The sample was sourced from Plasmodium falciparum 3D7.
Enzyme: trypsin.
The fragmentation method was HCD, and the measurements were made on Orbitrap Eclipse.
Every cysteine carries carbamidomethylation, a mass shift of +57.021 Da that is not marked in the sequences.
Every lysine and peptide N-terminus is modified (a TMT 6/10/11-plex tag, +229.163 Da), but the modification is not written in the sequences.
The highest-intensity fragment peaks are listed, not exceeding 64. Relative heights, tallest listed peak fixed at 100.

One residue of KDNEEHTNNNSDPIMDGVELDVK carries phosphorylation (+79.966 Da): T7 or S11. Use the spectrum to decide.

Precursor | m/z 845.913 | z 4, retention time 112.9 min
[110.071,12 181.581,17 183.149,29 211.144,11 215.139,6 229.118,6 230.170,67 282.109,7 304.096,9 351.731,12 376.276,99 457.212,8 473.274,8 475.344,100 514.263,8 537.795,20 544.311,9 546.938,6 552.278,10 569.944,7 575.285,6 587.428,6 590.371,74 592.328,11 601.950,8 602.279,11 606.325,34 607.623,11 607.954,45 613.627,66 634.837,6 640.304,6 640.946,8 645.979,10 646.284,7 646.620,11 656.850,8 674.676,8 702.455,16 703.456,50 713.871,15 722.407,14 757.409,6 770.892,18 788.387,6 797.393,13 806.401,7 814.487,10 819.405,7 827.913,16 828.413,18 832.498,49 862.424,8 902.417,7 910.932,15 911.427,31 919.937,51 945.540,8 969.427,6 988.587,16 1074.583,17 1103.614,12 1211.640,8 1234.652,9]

Position of the modification: S11. Written out: KDNEEHTNNNS[Phospho]DPIMDGVELDVK. Placement on S11 fits b8 2+ at 713.871, b9 2+ at 770.892 and b10 2+ at 827.913; placement on T7 does not.

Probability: 99%
What each peak is:
475.34,y2
376.28,y1
590.37,y3
230.17,tag ion
919.94,b12-H3PO4 2+
703.46,y4
832.50,y5
606.33,b6 2+
183.15,int PI-CO
537.80,b5 2+
828.41,b10 2+ M+1
770.89,b9 2+
1074.58,b5
827.91,b10 2+
702.46,b2
988.59,y7
713.87,b8 2+
1103.61,y8
351.73,b2 2+
110.07,imm H
646.62,b12 3+ M+1
211.14,int PI
552.28,b10 3+
814.49,y5-H2O
1234.65,y9
304.10,int MDG
656.85,b7 2+
514.26,b9 3+
473.27,b4 2+
945.54,b4
862.42,b11-H3PO4 2+
457.21,int DPIM
1211.64,b6
819.41,b10-NH3 2+
646.28,b12 3+
969.43,b21 3+
587.43,b1
229.12,int VE